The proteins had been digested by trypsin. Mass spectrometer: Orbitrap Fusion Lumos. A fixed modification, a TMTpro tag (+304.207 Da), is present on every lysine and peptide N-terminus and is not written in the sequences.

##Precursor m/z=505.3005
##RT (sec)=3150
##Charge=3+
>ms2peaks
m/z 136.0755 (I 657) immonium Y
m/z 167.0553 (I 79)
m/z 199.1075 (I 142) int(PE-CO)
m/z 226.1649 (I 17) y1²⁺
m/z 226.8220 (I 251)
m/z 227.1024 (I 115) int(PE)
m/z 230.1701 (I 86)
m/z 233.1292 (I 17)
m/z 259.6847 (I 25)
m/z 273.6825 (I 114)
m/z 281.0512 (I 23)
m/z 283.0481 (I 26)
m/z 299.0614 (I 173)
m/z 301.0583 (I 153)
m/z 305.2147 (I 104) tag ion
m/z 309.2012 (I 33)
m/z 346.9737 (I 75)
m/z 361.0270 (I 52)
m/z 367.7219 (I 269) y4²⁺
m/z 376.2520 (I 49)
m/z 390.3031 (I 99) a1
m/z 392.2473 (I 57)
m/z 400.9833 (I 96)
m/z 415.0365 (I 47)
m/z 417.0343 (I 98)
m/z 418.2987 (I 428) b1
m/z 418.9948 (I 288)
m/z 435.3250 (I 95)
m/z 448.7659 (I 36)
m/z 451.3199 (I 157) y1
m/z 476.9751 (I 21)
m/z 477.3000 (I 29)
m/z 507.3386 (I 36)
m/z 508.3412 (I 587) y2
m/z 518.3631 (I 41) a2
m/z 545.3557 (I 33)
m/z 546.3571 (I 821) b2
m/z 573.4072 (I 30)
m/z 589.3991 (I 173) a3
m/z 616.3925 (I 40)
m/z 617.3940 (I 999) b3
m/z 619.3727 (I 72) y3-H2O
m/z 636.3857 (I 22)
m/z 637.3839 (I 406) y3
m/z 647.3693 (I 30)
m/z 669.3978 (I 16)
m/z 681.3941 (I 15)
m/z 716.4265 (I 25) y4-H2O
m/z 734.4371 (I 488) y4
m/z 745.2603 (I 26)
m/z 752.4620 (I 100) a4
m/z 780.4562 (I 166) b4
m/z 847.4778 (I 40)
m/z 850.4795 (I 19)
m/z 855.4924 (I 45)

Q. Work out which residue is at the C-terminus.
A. K, that is, lysine.

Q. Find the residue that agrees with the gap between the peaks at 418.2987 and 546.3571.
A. The spacing of 128.0584 matches glutamine (Q), whose residue mass is 128.0586.

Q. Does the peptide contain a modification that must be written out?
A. No modifications to list.

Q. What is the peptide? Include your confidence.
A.
#1 IQAYPEGK (prob. 99%)

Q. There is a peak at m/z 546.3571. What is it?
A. m/z 546.3571 is labelled b2, which refers to the first 2 residues (IQ), charge 1+.

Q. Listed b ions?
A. b1, b2, b3 and b4.

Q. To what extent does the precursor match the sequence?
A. Error in ppm: 0.0 (calculated m/z 505.3005).

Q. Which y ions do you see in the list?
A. y1, y2, y3 and y4.